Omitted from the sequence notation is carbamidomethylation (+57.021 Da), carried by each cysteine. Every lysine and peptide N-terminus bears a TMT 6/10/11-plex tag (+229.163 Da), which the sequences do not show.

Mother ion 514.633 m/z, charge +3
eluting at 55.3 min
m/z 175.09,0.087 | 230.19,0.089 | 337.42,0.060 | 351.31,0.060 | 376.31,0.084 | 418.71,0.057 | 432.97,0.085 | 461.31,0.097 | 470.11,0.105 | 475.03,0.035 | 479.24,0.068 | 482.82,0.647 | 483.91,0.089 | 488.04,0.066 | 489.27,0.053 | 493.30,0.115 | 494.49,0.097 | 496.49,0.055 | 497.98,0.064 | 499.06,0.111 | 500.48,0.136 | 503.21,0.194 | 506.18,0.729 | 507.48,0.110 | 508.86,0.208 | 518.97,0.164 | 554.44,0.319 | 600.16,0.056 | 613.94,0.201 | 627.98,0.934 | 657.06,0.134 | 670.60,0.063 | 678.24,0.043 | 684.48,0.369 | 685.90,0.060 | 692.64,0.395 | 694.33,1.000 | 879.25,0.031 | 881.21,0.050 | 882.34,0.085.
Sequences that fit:
* NKYGDAFIR (prob. 99%)
Share of listed intensity explained: 43%
Bonds covered: 8 of 8
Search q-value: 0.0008
Organism: Homo sapiens
Observed mass: 1540.877 Da
Residues the ladder does not order: none
Labelled peaks: y1 = 175.09 | y4 = 506.18 | y6 = 678.24 | y8++ = 600.16 | b2++ = 351.31 | b3++ = 432.97 | b4++ = 461.31 | b5++ = 518.97 | b6++ = 554.44 | b7++ = 627.98 | b8++ = 684.48 | precursor-H2O+++ = 508.86

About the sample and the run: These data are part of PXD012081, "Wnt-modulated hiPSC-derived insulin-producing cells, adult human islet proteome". Species of origin: Homo sapiens. The sample: run type: fraction series; material: hiPSC-derived pancreatic endocrine cells and adult pancreatic islets (mixed in TMT pool); extract: basic pH reversed-phase peptide fraction. Digestion enzyme: trypsin. The fragmentation method was CID, and the measurements were made on Orbitrap Fusion. Fragment m/z values are accurate only to about 0.5.